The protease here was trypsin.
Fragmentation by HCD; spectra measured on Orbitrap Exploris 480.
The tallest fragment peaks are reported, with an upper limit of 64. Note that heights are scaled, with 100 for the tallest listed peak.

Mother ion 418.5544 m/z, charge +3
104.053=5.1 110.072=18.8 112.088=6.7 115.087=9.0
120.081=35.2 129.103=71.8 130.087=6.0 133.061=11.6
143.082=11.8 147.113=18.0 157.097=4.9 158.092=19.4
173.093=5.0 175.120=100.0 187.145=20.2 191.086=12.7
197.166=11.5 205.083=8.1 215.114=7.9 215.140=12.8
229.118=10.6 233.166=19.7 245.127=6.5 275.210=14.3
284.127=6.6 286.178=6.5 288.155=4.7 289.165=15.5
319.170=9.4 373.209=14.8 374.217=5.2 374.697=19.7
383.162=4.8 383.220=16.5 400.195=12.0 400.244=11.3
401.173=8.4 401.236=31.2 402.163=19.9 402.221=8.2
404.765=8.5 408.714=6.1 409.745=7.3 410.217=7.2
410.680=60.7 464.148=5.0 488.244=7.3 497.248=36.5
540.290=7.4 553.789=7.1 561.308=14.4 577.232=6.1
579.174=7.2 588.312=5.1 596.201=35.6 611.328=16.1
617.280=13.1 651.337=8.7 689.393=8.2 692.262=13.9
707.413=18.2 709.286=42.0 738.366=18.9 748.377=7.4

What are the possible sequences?
FISSAHAEHVR, probability 99%

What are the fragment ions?
imm(H) (110.072); imm(R-NH3) (112.088); imm(F) (120.081); y1-NH3 (158.092); y1 (175.120); a2 (233.166); int. ISS (288.155); y6(2+) (374.697); y7(2+) (410.217); y9(2+) (497.248); y4 (540.290); y10(2+) (553.789); y5 (611.328)

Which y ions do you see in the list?
y1, y4, y5, y6, y7, y9 and y10.

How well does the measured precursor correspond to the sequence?
A theoretical m/z of 418.5510 puts the error at +8.0 ppm.

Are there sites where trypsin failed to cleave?
The peptide contains none.

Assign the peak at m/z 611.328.
m/z 611.328 is identified as y5, representing the last 5 residues (AEHVR), charge 1+.